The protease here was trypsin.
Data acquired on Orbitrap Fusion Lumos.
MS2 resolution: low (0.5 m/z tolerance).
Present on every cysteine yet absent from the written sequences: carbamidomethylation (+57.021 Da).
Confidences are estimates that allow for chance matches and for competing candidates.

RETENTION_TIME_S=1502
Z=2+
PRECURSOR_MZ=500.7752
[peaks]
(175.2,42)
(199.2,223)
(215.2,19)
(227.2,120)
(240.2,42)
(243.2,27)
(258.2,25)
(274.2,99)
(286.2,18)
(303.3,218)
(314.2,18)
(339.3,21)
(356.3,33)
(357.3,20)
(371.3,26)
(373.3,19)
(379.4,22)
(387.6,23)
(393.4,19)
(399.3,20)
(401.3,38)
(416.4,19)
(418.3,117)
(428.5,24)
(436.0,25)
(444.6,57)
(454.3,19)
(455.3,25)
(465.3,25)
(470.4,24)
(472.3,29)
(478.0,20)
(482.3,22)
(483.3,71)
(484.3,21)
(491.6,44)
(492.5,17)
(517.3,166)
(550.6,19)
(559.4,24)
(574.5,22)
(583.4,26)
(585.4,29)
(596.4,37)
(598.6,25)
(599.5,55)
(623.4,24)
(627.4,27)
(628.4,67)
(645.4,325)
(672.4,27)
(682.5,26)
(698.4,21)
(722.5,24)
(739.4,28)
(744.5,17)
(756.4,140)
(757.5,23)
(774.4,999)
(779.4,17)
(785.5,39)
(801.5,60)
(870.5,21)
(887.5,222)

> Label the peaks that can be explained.
* 175.2 = y(1)
* 199.2 = a(2)
* 227.2 = b(2)
* 303.3 = y(2)
* 356.3 = b(3)
* 401.3 = y(3)-NH3
* 418.3 = y(3)
* 517.3 = y(4)
* 583.4 = b(5)
* 627.4 = y(5)-H2O
* 628.4 = y(5)-NH3
* 645.4 = y(5)
* 698.4 = b(6)
* 756.4 = y(6)-H2O
* 774.4 = y(6)
* 870.5 = y(7)-NH3
* 887.5 = y(7)

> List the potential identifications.
LLEQVDQR
Estimated probability: 99%

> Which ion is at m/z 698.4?
That peak, m/z 698.4, is b(6): the first 6 residues (LLEQVD), charge 1+.

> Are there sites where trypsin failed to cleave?
Missed sites: 0.